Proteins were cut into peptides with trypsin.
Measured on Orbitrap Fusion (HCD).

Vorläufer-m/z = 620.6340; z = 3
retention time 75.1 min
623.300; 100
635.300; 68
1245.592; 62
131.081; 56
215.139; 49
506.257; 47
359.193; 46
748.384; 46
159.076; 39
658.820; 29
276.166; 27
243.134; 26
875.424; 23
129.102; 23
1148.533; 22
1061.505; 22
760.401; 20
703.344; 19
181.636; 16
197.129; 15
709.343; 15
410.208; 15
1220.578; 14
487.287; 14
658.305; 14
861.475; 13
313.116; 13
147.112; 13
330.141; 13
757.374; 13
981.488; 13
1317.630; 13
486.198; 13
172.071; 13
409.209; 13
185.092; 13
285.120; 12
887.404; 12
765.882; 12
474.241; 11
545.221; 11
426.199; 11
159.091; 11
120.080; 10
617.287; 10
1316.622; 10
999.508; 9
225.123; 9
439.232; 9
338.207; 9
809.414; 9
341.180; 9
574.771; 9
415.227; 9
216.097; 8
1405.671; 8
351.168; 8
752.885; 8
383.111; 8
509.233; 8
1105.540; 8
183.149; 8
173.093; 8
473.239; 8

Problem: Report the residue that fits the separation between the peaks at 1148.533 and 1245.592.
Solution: Taking the difference yields 97.059, in agreement with proline (P), residue mass 97.053.

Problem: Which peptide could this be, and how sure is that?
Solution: SAGNLTAPSWDSWKPDK (confidence 0.99)

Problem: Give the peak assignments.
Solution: 129.102 y1-H2O, 131.081 a2, 147.112 y1, 159.076 b2, 159.091 Imm-W, 172.071 internal-GN, 173.093 internal-TA, 185.092 internal-PS, 197.129 internal-LT-H2O, 215.139 internal-LT, 216.097 b3, 313.116 b4-NH3, 330.141 b4, 341.180 y3-H2O, 359.193 y3, 426.199 b5-NH3, 486.198 internal-PSWD, 487.287 y4, 574.771 y9++, 623.300 y10++, 658.820 y11++, 709.343 y12++, 757.374 y13-NH3++, 760.401 y6, 765.882 y13++, 875.424 y7, 1061.505 y8, 1148.533 y9, 1245.592 y10, 1316.622 y11, 1317.630 y11 isotope

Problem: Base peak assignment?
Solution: The ion y10++ accounts for m/z 623.300: the last 10 residues (PSWDSWKPDK), charge 2+.

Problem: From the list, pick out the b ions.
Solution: b2, b3 and b4.

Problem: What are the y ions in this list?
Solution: y1, y3, y4, y6, y7, y8, y9, y10, y11, y12 and y13.